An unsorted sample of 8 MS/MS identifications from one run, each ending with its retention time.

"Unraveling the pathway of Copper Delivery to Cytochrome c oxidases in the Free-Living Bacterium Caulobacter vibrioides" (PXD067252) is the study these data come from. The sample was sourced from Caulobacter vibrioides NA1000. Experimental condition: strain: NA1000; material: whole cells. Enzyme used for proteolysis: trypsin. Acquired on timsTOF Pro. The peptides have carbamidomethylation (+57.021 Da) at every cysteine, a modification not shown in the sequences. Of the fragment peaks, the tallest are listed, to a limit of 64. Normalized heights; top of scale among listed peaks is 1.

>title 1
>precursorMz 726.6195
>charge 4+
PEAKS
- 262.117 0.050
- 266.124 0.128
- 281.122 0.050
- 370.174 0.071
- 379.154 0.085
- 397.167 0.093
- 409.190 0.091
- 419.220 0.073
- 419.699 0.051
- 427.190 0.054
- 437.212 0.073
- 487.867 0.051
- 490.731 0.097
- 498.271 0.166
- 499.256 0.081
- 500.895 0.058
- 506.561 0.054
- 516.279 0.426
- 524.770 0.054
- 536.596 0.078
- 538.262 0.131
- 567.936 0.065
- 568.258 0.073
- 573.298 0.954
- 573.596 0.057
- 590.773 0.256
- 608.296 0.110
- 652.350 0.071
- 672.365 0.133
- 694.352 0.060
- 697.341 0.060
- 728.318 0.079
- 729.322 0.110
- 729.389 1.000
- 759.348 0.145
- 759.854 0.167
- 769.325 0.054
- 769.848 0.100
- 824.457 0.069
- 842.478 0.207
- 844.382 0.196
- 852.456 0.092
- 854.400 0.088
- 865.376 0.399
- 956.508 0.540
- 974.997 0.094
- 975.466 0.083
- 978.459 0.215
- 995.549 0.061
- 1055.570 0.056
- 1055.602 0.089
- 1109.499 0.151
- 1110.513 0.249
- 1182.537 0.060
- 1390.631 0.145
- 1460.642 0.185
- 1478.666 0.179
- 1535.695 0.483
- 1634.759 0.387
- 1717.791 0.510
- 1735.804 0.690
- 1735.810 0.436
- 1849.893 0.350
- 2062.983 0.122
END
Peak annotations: y4 at 419.220, y5 +P at 516.279, y6 +G at 573.298, y7 +V at 672.365, y8 +G at 729.389, y9 +I at 842.478, y10 +N at 956.508, y11 +V at 1055.570, b2 +HQ at 266.124, b3 +M at 397.167, b6 +PAY at 728.318, b7 +H at 865.376, b8 +L at 978.459, b9 +M at 1109.499, b10(2+) +A at 590.773, b14 at 1478.666, b15 +G at 1535.695, b16 +V at 1634.759, b17 +T at 1735.804, y5-18 at 498.271, y5-17 at 499.256, y9-18 at 824.457, b3-18 at 379.154, b14-18 at 1460.642, b15-18(2+) at 759.348, b17-18 at 1717.791, internal-PSNA at 370.174, b15-18(2+) 13C at 759.854
Peptide call: HQMPAYHLMAPGGSGVTLVNIGVGPSNAK
Confidence: 99%
Alternatives: none in contention
Eluted at 39.2 min

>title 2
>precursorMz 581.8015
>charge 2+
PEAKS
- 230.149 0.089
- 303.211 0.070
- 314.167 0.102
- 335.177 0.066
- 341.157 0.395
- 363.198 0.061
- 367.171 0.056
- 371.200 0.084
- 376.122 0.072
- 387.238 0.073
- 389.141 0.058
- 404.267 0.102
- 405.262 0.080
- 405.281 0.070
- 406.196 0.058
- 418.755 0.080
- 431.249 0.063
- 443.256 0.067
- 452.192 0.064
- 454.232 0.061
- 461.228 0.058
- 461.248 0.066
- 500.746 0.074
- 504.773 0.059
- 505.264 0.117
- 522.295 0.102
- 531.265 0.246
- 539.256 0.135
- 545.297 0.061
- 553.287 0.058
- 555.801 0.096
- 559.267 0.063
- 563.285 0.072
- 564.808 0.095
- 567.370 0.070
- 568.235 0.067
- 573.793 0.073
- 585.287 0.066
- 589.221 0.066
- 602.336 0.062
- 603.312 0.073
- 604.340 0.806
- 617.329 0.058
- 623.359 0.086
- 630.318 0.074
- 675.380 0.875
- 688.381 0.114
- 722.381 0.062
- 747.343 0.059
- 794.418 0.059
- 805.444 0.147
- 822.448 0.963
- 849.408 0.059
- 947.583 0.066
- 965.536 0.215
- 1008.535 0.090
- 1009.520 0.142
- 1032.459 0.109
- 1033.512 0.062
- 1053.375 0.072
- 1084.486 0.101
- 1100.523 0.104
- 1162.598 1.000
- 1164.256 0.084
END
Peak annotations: y2 +KR at 303.211, y3 +T at 404.267, y5 +AE at 604.340, y6 +A at 675.380, y7 +F at 822.448, y8 +W at 1008.535, y8(2+) at 504.773, y9(2+) +P at 553.287, b3 +GPW at 341.157, b5 +FA at 559.267, y3-17 at 387.238, parent at 1162.598
Peptide call: GPWFAAETKR
Confidence: 99%
Alternatives: none in contention
Eluted at 26.8 min

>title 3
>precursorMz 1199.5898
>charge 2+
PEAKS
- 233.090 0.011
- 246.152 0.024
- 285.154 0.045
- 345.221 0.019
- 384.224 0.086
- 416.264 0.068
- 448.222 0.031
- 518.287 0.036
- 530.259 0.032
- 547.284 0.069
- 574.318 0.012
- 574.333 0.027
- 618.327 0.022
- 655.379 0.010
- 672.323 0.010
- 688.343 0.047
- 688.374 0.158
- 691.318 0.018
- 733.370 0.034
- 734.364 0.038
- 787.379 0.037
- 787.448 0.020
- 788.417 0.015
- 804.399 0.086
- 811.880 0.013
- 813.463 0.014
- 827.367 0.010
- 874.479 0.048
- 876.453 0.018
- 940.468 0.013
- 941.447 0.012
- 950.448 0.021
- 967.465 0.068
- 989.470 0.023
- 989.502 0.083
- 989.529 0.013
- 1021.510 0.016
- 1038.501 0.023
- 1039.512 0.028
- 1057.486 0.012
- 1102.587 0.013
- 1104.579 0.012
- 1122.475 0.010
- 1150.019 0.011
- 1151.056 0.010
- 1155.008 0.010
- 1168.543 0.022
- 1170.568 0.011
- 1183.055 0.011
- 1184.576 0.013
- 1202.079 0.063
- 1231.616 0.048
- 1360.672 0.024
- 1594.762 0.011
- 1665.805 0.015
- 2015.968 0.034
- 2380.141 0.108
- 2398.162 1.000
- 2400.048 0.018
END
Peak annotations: y2 +AR at 246.152, y3 +V at 345.221, y4 +A at 416.264, y6 +GT at 574.333, y7 +N at 688.374, y8 +V at 787.448, y9 +S at 874.479, y10 +D at 989.502, y11 +I at 1102.587, y12 +E at 1231.616, y13 +E at 1360.672, y15 +YA at 1594.762, y16 +A at 1665.805, b3 +NGL at 285.154, b4 +V at 384.224, b5 +Y at 547.284, b6 +W at 733.370, b7 +A at 804.399, b8 +Y at 967.465, b9 +A at 1038.501, y13-17(2+) at 672.323, b5-17 at 530.259, b7-17 at 787.379, b8-17 at 950.448, parent at 2398.162, b9 13C at 1039.512
Peptide call: NGLVYWAYAEEIDSVNGTAVAR
Confidence: 99%
Alternatives: none in contention
Eluted at 43.9 min

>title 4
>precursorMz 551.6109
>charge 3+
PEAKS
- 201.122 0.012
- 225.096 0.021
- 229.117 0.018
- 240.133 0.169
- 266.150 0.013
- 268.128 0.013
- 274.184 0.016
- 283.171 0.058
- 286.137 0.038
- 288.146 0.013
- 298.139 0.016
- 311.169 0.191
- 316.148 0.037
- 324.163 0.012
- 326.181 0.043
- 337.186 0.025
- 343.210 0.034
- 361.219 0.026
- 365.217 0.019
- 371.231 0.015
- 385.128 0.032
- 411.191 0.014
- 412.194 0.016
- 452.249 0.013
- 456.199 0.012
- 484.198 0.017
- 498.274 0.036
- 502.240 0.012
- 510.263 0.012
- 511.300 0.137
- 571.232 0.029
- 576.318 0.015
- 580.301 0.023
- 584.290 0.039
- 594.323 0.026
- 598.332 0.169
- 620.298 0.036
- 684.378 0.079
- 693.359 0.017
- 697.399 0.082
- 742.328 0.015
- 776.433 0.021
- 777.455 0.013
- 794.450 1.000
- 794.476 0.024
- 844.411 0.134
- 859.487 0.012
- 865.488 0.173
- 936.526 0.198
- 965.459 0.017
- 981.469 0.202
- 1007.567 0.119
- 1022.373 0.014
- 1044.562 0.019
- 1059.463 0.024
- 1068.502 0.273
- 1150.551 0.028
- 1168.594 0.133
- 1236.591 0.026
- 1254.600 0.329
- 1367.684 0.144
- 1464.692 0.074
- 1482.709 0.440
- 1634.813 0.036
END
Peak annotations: y2 +VR at 274.184, y3 +S at 361.219, y4 +H at 498.274, y6 +VS at 684.378, y7 +C at 844.411, y8 +H at 981.469, y10(2+) +VS at 584.290, y11 +S at 1254.600, y12 +L at 1367.684, y13 +D at 1482.709, b3 +GID at 286.137, b10 at 1068.502, y3-18 at 343.210, y10-17 at 1150.551, y11-18 at 1236.591, y13-18 at 1464.692, b3-18 at 268.128, internal-DLS-18 at 298.139, internal-DLS at 316.148, internal-SHC at 385.128, internal-VSHC at 484.198
Peptide call: GIDLSVSHCVSHSVR
Confidence: 99%
Alternatives: none in contention
Eluted at 26.7 min

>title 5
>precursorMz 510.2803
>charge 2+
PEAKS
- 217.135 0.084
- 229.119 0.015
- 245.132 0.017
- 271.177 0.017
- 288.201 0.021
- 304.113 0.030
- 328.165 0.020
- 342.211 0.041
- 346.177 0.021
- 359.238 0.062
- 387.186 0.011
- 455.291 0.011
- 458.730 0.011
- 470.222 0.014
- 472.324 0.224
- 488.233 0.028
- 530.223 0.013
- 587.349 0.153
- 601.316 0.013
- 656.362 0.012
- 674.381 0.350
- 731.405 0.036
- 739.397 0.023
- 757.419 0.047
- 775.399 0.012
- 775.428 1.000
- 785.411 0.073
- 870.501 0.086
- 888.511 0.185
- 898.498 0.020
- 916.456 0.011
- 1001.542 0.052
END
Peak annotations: y2 +LR at 288.201, y3 +A at 359.238, y4 +L at 472.324, y5 +D at 587.349, y6 +S at 674.381, y7 +T at 775.428, y8 +L at 888.511, b2 +ML at 245.132, b3 +T at 346.177, y2-17 at 271.177, y3-17 at 342.211, y7-18 at 757.419, y8-18 at 870.501, b3-18 at 328.165, b5-18 at 530.223, a2 at 217.135, internal-DL at 229.119, internal-TSD at 304.113, internal-SDLA at 387.186
Peptide call: MLTSDLALR
Confidence: 99%
Alternatives: none in contention
Eluted at 34.1 min

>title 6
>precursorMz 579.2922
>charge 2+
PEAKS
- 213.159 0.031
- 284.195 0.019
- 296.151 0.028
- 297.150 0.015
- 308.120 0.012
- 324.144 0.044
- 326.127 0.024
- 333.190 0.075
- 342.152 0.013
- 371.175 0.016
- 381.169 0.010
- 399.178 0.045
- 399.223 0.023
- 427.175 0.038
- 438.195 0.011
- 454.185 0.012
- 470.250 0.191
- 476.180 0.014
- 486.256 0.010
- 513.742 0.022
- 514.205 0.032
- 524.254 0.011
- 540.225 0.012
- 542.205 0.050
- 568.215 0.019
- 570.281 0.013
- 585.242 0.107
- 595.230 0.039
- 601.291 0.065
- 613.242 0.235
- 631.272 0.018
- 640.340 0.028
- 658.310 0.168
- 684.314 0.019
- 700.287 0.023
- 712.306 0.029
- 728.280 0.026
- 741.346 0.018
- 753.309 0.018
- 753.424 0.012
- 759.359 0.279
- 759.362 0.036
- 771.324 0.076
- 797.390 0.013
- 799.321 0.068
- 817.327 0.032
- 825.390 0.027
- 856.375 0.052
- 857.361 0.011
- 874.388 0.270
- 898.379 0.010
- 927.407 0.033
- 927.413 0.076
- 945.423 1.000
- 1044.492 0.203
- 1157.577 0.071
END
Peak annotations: y2 +WK at 333.190, y3 +H at 470.250, y4 +M at 601.291, y5 +G at 658.310, y6 +T at 759.362, y7 +D at 874.388, y8 +A at 945.423, y9 +V at 1044.492, b2 +LV at 213.159, b3 +A at 284.195, b4 +D at 399.223, b8 at 825.390, y6-18 at 741.346, y6-18(2+) at 371.175, y7-18 at 856.375, y7-17 at 857.361, y8-18 at 927.413, y9-18(2+) at 513.742, parent-18(2+) at 570.281, parent at 1157.577, internal-HW-28 at 296.151, internal-HW at 324.144, internal-GMH at 326.127, internal-TGMH at 427.175
Peptide call: LVADTGMHWK
Confidence: 99%
Alternatives: none in contention
Eluted at 26.9 min

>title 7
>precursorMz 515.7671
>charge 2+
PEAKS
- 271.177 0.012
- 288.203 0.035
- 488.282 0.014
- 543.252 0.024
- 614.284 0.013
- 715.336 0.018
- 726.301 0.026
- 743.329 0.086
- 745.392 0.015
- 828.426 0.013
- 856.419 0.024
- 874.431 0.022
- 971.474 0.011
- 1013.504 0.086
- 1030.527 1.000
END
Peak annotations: y2 +LR at 288.203, y4 +AE at 488.282, y6 +QE at 745.392, y7 +E at 874.431, b4 at 543.252, b5 +A at 614.284, b6 +E at 743.329, b7 +L at 856.419, y2-17 at 271.177, b6-17 at 726.301, a6 at 715.336, a7 at 828.426, parent at 1030.527
Peptide call: REQEAELR
Confidence: 99%
Alternatives: none in contention
Eluted at 12.5 min

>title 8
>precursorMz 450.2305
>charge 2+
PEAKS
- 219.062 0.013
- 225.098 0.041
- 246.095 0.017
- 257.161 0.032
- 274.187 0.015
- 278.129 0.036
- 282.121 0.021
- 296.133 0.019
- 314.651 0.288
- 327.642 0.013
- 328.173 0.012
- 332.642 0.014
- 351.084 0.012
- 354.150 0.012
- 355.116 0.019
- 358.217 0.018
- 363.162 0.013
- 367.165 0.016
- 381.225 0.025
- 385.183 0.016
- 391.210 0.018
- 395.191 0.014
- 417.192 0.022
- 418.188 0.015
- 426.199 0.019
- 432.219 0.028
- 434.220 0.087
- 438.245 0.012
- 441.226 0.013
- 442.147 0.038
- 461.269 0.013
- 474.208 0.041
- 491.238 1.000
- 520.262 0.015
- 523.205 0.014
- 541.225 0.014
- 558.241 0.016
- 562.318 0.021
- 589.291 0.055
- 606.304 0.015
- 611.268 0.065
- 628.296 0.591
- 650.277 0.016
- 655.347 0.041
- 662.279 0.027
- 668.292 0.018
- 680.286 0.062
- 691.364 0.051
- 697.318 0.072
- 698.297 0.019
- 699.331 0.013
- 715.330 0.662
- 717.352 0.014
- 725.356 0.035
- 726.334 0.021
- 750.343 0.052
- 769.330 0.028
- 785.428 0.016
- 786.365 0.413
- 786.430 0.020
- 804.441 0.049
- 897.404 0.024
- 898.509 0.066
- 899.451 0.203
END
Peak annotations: y2 +VR at 274.187, y3 +C at 434.220, y4 +G at 491.238, y5 +H at 628.296, y5(2+) at 314.651, y6 +S at 715.330, y7 +A at 786.365, y2-17 at 257.161, y3-17 at 417.192, y4-17 at 474.208, y5-17 at 611.268, y6-18 at 697.318, y6-17 at 698.297, b4-18 at 391.210, parent-18(2+) at 441.226, parent at 899.451, internal-SH at 225.098, internal-SHG at 282.121, internal-ASH at 296.133, internal-HGC at 355.116, internal-SHGC at 442.147
Peptide call: LASHGCVR
Confidence: 99%
Alternatives: none in contention
Eluted at 10.9 min